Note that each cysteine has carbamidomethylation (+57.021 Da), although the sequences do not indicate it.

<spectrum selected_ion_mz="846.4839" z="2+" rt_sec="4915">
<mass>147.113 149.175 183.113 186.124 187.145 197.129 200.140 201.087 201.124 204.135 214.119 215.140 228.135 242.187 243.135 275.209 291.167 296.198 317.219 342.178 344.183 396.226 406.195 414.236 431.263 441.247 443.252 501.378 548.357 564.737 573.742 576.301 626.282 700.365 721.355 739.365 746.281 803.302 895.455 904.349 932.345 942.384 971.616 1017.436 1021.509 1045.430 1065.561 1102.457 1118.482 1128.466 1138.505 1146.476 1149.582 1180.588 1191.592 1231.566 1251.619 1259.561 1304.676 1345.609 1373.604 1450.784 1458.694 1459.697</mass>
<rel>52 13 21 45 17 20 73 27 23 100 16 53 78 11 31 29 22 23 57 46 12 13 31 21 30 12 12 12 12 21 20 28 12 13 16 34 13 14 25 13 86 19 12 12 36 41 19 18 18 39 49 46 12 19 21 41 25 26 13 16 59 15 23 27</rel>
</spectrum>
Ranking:
1. KIDSNYLELDLIKK, strong, 90%
Mods: none | Monoisotopic mass: 1690.9505 Da | Matched intensity: 10% | Bond coverage: 6 of 13 | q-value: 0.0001 | Protein: Organic solvent tolerance-like N-terminal domain-containing protein (HMPREF0397_0632, D5RBP7) | Residues: 762-775 | Measured neutral mass: 1690.953 Da
Explained peaks: 147.113 [y1]; 275.209 [y2]; 501.378 [y4]; 971.616 [y8]; 1450.784 [y12]; 242.187 [b2]; 721.355 [b6]; 1191.592 [b10]; 1304.676 [b11]

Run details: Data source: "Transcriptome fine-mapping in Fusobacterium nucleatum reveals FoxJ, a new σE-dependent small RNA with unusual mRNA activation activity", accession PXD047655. Species sampled: Fusobacterium nucleatum subsp. nucleatum ATCC 23726. The study maps transcript 5' and 3' ends in Fusobacterium nucleatum and characterises FoxJ, a sigma E-dependent small RNA. Proteomics compared cells overexpressing FoxJ from a plasmid with empty-plasmid controls, by analysis of an excised SDS gel band and by label-free total proteome analysis. Experimental condition: strain: ATCC 23726; material: cells; genome: NZ_CP028109.1. The protease here was trypsin. These are HCD spectra acquired on Orbitrap Fusion.